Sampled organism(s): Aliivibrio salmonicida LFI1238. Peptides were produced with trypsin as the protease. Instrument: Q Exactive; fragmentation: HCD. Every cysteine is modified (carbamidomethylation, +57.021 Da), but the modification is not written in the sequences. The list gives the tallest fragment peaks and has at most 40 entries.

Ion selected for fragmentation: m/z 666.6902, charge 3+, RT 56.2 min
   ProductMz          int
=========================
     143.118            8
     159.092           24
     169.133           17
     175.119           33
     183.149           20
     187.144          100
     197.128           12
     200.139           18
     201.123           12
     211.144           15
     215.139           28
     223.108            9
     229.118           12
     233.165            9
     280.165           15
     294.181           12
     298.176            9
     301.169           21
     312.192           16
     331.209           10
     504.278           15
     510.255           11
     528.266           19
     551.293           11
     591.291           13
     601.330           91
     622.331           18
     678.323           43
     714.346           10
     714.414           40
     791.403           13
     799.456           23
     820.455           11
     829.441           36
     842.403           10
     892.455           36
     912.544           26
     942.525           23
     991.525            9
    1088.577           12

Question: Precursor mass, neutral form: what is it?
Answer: Using (m/z − 1.00728) × 3, the mass is 1997.049 Da.

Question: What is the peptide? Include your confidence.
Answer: TIPLTSEWQLDLPSIER (near certain, 99%)

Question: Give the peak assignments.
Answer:
175.119: y1
504.278: y4
601.330: y5
301.169: y5++
714.414: y6
829.441: y7
942.525: y8
215.139: b2
312.192: b3
197.128: b2-H2O
294.181: b3-H2O
187.144: a2
183.149: int(IP-CO)
201.123: int(SI)
211.144: int(IP)
229.118: int(LD)
280.165: int(LPS-H2O)
298.176: int(LPS)
528.266: int(PLTSE)
714.346: int(PLTSEW)
159.092: Imm-W